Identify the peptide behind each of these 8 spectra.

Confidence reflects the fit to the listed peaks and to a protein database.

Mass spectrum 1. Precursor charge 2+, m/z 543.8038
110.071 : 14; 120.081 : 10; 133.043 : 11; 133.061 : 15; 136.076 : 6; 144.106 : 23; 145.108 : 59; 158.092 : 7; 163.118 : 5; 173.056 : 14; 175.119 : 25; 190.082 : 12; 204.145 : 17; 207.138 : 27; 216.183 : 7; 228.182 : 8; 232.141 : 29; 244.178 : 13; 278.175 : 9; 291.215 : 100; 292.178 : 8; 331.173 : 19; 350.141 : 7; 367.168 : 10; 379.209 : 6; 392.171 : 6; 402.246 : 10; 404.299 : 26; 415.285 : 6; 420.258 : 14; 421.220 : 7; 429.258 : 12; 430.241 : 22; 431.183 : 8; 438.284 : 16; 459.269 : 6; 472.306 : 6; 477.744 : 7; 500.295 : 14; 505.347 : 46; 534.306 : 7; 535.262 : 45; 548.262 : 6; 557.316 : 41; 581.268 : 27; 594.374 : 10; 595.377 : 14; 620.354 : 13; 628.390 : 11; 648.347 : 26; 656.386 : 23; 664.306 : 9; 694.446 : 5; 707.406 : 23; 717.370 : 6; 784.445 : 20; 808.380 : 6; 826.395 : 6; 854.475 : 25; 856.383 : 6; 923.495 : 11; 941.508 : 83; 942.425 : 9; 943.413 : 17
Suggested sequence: [+144.1021]-SFSDTLK[+144.1021] with an M+1 precursor
Conf.: fairly high
Matched intensity: 34%
Cleavages seen: 5 of 6
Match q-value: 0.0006
Protein match: Programmed cell death protein 10 (Pdcd10, Q8VE70)
Fragment assignments:
120.081 → Imm-F
145.108 → cleaved tag
204.145 → a1+
232.141 → b1+
291.215 → y1+
379.209 → b2+
404.299 → y2+
505.347 → y3+
534.306 → p-H2O++
581.268 → b4+
664.306 → b5-H2O+
707.406 → y5+
854.475 → y6+

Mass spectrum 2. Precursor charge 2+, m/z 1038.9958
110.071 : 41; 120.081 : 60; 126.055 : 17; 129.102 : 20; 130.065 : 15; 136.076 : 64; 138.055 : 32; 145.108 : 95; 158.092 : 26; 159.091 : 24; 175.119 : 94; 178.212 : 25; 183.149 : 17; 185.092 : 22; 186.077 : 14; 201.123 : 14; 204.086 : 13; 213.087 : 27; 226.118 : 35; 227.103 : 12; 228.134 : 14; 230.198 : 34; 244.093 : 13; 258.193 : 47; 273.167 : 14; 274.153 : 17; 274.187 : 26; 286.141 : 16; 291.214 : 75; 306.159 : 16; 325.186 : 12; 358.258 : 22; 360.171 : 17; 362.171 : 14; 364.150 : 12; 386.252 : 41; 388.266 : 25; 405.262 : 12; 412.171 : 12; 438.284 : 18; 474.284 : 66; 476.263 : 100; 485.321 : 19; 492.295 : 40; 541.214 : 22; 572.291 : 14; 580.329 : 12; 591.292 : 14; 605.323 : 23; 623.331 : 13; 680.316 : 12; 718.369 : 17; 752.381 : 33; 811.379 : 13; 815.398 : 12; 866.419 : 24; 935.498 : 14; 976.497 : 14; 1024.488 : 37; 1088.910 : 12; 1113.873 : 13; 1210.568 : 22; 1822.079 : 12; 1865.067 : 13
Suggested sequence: [+144.1021]-LFSMENWGGATFDVAMR with an M+1 precursor
Conf.: high
Matched intensity: 50%
Cleavages seen: 11 of 16
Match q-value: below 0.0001
Fragment assignments:
120.081 → Imm-F
145.108 → cleaved tag
158.092 → y1-NH3+
159.091 → Imm-W
175.119 → y1+
230.198 → a1+
244.093 → internal-EN
258.193 → b1+
286.141 → internal-DVA
306.159 → y2+
360.171 → y3-NH3+
362.171 → internal-FDV
364.150 → internal-TFD
405.262 → b2+
474.284 → b3-H2O+
476.263 → y4+
492.295 → b3+
591.292 → y5+
605.323 → b4-H2O+
623.331 → b4+
752.381 → b5+
866.419 → b6+
1024.488 → y10+
1210.568 → y11+

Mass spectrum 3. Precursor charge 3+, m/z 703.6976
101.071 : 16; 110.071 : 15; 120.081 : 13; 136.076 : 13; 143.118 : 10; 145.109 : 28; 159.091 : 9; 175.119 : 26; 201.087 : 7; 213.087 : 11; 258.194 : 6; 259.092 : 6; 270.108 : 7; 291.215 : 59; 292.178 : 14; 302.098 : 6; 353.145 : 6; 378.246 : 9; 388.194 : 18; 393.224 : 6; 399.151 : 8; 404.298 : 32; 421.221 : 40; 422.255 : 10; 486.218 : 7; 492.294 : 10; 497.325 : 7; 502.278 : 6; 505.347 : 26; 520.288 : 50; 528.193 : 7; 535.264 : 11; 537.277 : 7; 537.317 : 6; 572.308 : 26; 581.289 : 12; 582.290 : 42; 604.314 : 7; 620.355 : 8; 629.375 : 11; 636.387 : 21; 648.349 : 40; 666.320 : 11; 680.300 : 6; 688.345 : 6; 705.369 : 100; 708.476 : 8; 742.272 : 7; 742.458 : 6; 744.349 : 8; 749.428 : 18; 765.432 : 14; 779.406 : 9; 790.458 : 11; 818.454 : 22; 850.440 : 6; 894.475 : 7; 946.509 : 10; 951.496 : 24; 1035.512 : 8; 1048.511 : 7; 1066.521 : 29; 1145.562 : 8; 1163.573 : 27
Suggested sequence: [+144.1021]-FEVQGLQPN[+0.9840]GEEMTLK[+144.1021]
Conf.: fairly high
Matched intensity: 70%
Cleavages seen: 15 of 15
Protein match: Ubiquitin-like modifier-activating enzyme 1 (Uba1, Q02053)
Fragment assignments:
101.071 → Imm-Q
120.081 → Imm-F
145.109 → cleaved tag
213.087 → internal-PN[+0.9840]
259.092 → internal-EE
270.108 → internal-PN[+0.9840]G
291.215 → y1+
292.178 → b1+
302.098 → internal-N[+0.9840]GE
393.224 → a2+
399.151 → internal-PN[+0.9840]GE
404.298 → y2+
421.221 → b2+
492.294 → a3+
502.278 → b3-H2O+
505.347 → y3+
520.288 → b3+
528.193 → internal-PN[+0.9840]GEE
582.290 → y9++
620.355 → a4+
636.387 → y4+
648.349 → b4+
688.345 → b5-NH3+
705.369 → b5+
765.432 → y5+
790.458 → a6+
818.454 → b6+
894.475 → y6+
946.509 → b7+
951.496 → y7+
1048.511 → y8-H2O+
1066.521 → y8+
1145.562 → y9-H2O+
1163.573 → y9+

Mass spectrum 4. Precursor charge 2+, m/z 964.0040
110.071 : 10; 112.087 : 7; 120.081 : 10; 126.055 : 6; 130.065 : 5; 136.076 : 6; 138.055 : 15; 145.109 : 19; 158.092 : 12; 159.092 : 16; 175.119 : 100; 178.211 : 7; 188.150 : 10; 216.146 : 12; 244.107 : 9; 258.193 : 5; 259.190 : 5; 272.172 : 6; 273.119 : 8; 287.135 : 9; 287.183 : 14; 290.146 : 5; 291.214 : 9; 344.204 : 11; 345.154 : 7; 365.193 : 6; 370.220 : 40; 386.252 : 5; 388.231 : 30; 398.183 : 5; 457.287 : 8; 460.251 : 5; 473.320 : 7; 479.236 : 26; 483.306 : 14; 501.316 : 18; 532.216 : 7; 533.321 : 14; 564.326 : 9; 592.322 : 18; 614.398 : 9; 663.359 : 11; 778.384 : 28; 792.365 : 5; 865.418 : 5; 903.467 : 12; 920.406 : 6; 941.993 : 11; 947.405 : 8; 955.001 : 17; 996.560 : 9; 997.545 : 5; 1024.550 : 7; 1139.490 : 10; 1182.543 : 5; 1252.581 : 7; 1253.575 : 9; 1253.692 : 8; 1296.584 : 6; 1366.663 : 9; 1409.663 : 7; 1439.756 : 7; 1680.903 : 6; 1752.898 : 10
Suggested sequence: [+144.1021]-AATIIATSEGSLWGLDR + a sodium ion in place of a proton (+21.982 Da) (site open)
Conf.: fairly high
Protein match: cAMP-dependent protein kinase type II-alpha regulatory subunit (Prkar2a, P12367)
Fragment assignments:
112.087 → Imm-R-NH3
145.109 → cleaved tag
158.092 → y1-NH3+
159.092 → Imm-W
175.119 → y1+
188.150 → a1+
216.146 → b1+
244.107 → internal-WG
259.190 → a2+
273.119 → y2-NH3+
287.183 → b2+
290.146 → y2+
370.220 → b3-H2O+
388.231 → b3+
460.251 → y4+
473.320 → a4+
483.306 → b4-H2O+
501.316 → b4+
614.398 → b5+
903.467 → y8+
955.001 → p-H2O++
1296.584 → y12-NH3+
1409.663 → y13-NH3+
1752.898 → b16+

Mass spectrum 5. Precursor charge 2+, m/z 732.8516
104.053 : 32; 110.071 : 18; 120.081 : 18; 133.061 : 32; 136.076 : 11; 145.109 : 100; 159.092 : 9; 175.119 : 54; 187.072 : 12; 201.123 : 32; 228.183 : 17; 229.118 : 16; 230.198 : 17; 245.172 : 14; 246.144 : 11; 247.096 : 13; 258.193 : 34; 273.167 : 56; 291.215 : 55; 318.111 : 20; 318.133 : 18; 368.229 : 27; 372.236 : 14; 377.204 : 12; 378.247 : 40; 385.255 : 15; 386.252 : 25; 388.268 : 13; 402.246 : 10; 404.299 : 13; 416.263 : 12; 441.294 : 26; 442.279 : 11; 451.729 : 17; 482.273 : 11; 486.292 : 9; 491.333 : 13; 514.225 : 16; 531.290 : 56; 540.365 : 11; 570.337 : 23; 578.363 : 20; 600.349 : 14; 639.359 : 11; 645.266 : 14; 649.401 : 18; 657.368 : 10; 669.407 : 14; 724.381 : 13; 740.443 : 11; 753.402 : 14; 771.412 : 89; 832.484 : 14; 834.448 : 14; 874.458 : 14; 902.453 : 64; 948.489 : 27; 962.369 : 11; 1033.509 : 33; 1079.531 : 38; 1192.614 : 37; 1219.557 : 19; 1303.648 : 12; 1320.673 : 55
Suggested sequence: [+144.1021]-LPSQSNMMADIN
Conf.: high
Matched intensity: 36%
Cleavages seen: 8 of 11
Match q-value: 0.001
Protein match: Flavin-containing monooxygenase (Gm4846, B2RWH8)
Fragment assignments:
104.053 → Imm-M
133.061 → y1+
145.109 → cleaved tag
229.118 → y2-NH3+
230.198 → a1+
246.144 → y2+
258.193 → b1+
318.111 → internal-MAD
442.279 → b3+
514.225 → internal-PSQSN
570.337 → b4+
639.359 → b5-H2O+
645.266 → internal-PSQSNM
657.368 → b5+
753.402 → b6-H2O+
771.412 → b6+
874.458 → a7+
902.453 → b7+
1219.557 → b10+

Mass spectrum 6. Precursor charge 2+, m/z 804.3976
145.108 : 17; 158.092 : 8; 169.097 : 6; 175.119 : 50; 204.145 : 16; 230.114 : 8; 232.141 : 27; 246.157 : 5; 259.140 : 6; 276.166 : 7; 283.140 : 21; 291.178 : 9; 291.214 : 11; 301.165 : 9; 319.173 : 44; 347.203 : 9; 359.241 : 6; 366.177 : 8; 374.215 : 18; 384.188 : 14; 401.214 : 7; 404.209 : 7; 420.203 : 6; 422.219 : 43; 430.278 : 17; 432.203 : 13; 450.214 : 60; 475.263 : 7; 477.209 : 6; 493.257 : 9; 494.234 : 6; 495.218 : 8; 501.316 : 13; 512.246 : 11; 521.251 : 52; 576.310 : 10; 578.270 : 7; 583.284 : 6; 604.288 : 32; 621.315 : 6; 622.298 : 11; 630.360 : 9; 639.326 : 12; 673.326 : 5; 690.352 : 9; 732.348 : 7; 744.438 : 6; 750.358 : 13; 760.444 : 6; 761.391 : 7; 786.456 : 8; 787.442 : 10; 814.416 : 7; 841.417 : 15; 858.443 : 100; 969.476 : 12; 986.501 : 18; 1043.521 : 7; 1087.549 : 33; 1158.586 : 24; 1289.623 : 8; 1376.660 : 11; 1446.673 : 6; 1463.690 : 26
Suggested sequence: [+144.1021]-SSMATQPANTQATR
Conf.: high
Matched intensity: 77%
Cleavages seen: 13 of 13
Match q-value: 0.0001
Protein match: Sperm equatorial segment protein 1 (Spesp1, Q9D5A0)
Fragment assignments:
145.108 → cleaved tag
158.092 → y1-NH3+
169.097 → internal-PA
175.119 → y1+
204.145 → a1+
230.114 → internal-TQ
232.141 → b1+
259.140 → y2-NH3+
276.166 → y2+
283.140 → internal-PAN
291.178 → a2+
301.165 → b2-H2O+
319.173 → b2+
347.203 → y3+
384.188 → internal-PANT
422.219 → a3+
432.203 → b3-H2O+
450.214 → b3+
475.263 → y4+
493.257 → a4+
512.246 → internal-PANTQ
521.251 → b4+
576.310 → y5+
583.284 → internal-PANTQA
604.288 → b5-H2O+
622.298 → b5+
673.326 → y6-NH3+
690.352 → y6+
732.348 → b6-H2O+
750.358 → b6+
761.391 → y7+
841.417 → y8-NH3+
858.443 → y8+
969.476 → y9-NH3+
986.501 → y9+
1087.549 → y10+
1158.586 → y11+
1289.623 → y12+
1376.660 → y13+

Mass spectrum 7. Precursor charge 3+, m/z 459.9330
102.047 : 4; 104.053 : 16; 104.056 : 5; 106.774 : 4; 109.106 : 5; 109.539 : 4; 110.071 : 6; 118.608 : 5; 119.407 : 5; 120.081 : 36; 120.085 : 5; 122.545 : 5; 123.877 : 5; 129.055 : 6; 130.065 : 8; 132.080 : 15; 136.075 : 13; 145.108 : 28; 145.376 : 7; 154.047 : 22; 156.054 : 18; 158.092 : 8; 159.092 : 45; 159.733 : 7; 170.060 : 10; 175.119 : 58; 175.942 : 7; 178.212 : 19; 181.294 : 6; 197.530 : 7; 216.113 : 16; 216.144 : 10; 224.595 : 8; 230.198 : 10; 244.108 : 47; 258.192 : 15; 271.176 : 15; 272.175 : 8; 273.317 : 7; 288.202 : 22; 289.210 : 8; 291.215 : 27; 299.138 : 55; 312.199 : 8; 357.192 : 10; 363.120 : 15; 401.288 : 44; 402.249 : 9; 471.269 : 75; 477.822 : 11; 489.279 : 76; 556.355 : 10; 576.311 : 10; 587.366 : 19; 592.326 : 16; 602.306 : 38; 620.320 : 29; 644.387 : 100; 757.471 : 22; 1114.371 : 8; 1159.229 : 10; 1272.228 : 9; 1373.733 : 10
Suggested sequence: [+144.1021]-ISGSMLGWLIR with an M+1 precursor
Conf.: high
Matched intensity: 62%
Cleavages seen: 9 of 10
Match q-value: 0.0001
Protein match: Bactericidal permeability-increasing protein (Bpi, Q67E05)
Fragment assignments:
104.053 → Imm-M
145.108 → cleaved tag
158.092 → y1-NH3+
159.092 → Imm-W
175.119 → y1+
216.113 → internal-GW-CO
230.198 → a1+
244.108 → internal-GW
258.192 → b1+
271.176 → y2-NH3+
288.202 → y2+
357.192 → internal-LGW
401.288 → y3+
402.249 → b3+
471.269 → b4-H2O+
489.279 → b4+
587.366 → y4+
592.326 → a5+
602.306 → b5-H2O+
620.320 → b5+
644.387 → y5+
757.471 → y6+

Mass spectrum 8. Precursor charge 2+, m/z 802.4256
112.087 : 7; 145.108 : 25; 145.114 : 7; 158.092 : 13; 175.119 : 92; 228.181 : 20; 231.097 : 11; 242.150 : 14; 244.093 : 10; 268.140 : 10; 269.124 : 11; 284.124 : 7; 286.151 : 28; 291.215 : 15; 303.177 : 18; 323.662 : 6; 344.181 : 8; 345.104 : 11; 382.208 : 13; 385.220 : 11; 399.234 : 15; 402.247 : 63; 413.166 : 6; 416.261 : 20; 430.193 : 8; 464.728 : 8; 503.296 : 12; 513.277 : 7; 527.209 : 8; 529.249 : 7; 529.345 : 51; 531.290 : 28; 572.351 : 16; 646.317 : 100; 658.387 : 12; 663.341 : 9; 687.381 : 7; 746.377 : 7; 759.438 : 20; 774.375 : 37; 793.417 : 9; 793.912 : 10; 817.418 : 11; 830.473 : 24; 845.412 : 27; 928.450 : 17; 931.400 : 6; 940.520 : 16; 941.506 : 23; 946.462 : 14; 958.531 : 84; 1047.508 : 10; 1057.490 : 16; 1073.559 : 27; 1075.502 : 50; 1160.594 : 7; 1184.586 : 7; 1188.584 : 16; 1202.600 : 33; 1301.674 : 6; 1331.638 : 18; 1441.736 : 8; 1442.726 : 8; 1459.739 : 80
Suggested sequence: K[+144.1021]EEDQATEILQR
Conf.: high
Matched intensity: 81%
Cleavages seen: 11 of 11
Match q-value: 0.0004
Protein match: Solute carrier family 2, facilitated glucose transporter member 3 (Slc2a3, P32037)
Fragment assignments:
112.087 → Imm-R-NH3
145.108 → cleaved tag
158.092 → y1-NH3+
175.119 → y1+
231.097 → internal-TE
242.150 → internal-LQ
244.093 → internal-DQ
286.151 → y2-NH3+
303.177 → y2+
344.181 → internal-TEI
385.220 → b2-NH3+
399.234 → y3-NH3+
402.247 → b2+
416.261 → y3+
430.193 → internal-QATE
464.728 → b7-H2O++
503.296 → a3+
513.277 → b3-H2O+
529.249 → b8-H2O++
529.345 → y4+
531.290 → b3+
646.317 → b4+
658.387 → y5+
746.377 → a5+
759.438 → y6+
774.375 → b5+
793.417 → p-H2O++
793.912 → p-NH3++
817.418 → a6+
830.473 → y7+
845.412 → b6+
928.450 → b7-H2O+
940.520 → y8-H2O+
941.506 → y8-NH3+
946.462 → b7+
958.531 → y8+
1047.508 → a8+
1057.490 → b8-H2O+
1073.559 → y9+
1075.502 → b8+
1160.594 → a9+
1184.586 → y10-H2O+
1188.584 → b9+
1202.600 → y10+
1301.674 → b10+
1331.638 → y11+

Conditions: The material is from Mus musculus. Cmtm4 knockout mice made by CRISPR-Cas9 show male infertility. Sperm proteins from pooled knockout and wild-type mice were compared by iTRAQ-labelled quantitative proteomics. Sample details: material: sperm; itraq mix: Cmtm4 knockout and wild type. Peptides were produced with trypsin as the protease. The mass spectrometer used for acquisition was Q Exactive.